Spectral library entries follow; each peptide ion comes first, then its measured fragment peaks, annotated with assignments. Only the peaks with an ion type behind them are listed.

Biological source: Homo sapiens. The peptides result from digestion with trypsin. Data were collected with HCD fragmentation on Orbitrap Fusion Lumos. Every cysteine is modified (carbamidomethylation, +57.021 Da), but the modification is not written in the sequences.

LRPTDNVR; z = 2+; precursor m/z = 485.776
175.116 273 y(1)
270.195 340 b(2)
388.235 437 y(3)
697.363 175 b(6)
701.338 999 y(6)
ID confidence: 99%